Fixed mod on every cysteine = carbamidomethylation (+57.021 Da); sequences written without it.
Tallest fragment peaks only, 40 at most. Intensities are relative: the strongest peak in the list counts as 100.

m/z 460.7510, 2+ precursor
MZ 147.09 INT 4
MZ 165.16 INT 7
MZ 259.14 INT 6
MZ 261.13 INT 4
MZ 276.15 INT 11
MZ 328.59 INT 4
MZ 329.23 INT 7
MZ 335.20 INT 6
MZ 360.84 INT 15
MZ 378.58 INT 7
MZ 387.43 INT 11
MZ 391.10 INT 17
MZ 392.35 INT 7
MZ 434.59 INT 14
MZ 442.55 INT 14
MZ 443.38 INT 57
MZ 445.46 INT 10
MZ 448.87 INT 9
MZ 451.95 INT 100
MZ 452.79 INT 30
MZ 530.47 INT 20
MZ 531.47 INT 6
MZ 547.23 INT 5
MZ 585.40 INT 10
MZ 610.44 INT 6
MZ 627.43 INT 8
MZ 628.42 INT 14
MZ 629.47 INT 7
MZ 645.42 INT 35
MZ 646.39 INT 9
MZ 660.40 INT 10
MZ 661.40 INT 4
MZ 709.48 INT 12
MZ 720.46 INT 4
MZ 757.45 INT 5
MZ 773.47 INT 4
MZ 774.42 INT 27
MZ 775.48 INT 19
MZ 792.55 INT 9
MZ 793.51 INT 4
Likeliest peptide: FQDRLNK
Match confidence: 0.99
Not ruled out: n/a
Theoretical neutral mass: 919.4876 Da | Explained intensity: 55% | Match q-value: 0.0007 | Precursor neutral mass: 919.487 Da | Stretches of unproven order: none
Fragment annotation:
MZ 147.09 INT 4 "y1"
MZ 165.16 INT 7 "?"
MZ 259.14 INT 6 "b2-NH3"
MZ 261.13 INT 4 "y2"
MZ 276.15 INT 11 "b2"
MZ 328.59 INT 4 "?"
MZ 329.23 INT 7 "?"
MZ 335.20 INT 6 "?"
MZ 360.84 INT 15 "?"
MZ 378.58 INT 7 "?"
MZ 387.43 INT 11 "y6 2+"
MZ 391.10 INT 17 "b3"
MZ 392.35 INT 7 "?"
MZ 434.59 INT 14 "?"
MZ 442.55 INT 14 "?"
MZ 443.38 INT 57 "?"
MZ 445.46 INT 10 "?"
MZ 448.87 INT 9 "?"
MZ 451.95 INT 100 "p-H2O 2+"
MZ 452.79 INT 30 "?"
MZ 530.47 INT 20 "y4"
MZ 531.47 INT 6 "y4 isotope"
MZ 547.23 INT 5 "b4"
MZ 585.40 INT 10 "?"
MZ 610.44 INT 6 "?"
MZ 627.43 INT 8 "y5-H2O"
MZ 628.42 INT 14 "y5-NH3"
MZ 629.47 INT 7 "y5-NH3 isotope"
MZ 645.42 INT 35 "y5"
MZ 646.39 INT 9 "y5 isotope"
MZ 660.40 INT 10 "b5"
MZ 661.40 INT 4 "b5 isotope"
MZ 709.48 INT 12 "?"
MZ 720.46 INT 4 "?"
MZ 757.45 INT 5 "b6-NH3"
MZ 773.47 INT 4 "y6"
MZ 774.42 INT 27 "b6"
MZ 775.48 INT 19 "?"
MZ 792.55 INT 9 "?"
MZ 793.51 INT 4 "?"

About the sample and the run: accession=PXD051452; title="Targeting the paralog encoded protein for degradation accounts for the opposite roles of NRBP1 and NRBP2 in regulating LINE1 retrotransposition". Sample from Homo sapiens. The enzyme used for digestion was trypsin. The fragment scans are low resolution (about ±0.5 m/z).